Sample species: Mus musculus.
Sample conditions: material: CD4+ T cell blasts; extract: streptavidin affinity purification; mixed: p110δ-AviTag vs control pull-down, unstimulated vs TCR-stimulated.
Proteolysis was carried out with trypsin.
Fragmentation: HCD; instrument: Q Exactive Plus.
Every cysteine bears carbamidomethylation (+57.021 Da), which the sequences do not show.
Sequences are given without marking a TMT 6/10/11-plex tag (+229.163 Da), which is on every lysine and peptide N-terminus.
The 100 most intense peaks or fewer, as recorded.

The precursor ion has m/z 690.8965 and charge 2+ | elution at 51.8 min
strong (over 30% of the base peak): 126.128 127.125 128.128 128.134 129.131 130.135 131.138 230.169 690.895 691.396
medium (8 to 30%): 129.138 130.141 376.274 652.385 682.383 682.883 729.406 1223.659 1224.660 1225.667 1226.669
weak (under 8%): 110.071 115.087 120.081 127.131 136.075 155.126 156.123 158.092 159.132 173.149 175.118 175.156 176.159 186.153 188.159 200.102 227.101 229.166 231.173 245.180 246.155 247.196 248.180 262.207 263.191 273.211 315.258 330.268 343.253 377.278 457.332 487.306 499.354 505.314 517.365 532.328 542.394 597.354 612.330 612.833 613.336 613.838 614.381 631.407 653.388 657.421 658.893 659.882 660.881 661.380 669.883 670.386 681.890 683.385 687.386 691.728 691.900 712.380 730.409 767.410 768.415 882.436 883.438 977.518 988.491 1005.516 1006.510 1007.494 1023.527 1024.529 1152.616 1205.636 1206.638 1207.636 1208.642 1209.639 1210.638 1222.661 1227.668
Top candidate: LRDDFEK
Est. probability: 0.99
Other contenders: nothing close
Calculated monoisotopic mass: 1379.7815 Da; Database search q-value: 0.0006; From protein: Thyroid hormone receptor-associated protein 3 (Thrap3, Q569Z6); Position in protein: 411-417; Neutral mass: 1379.778 Da
Peak identities: 120.081: Imm-F, 126.128: reporter ion, 127.125: reporter ion, 127.131: reporter ion, 128.128: reporter ion, 128.134: reporter ion, 129.131: reporter ion, 129.138: reporter ion, 130.135: reporter ion, 130.141: reporter ion, 131.138: reporter ion, 230.169: whole tag, 231.173: whole tag 13C, 315.258: a1, 343.253: b1, 376.274: y1, 377.278: y1 13C, 487.306: y2-H2O, 499.354: b2, 505.314: y2, 597.354: b3-NH3, 614.381: b3, 652.385: y3, 653.388: y3 13C, 681.890: prec-H2O^2, 682.383: prec-NH3^2, 682.883: prec-NH3^2 13C, 683.385: prec-NH3^2 13C2, 690.895: prec^2, 691.396: prec^2 13C, 691.900: prec^2 13C2, 712.380: b4-NH3, 729.406: b4, 730.409: b4 13C, 767.410: y4, 768.415: y4 13C, 882.436: y5, 883.438: y5 13C, 977.518: a6, 988.491: b6-NH3, 1005.516: b6, 1006.510: b6 13C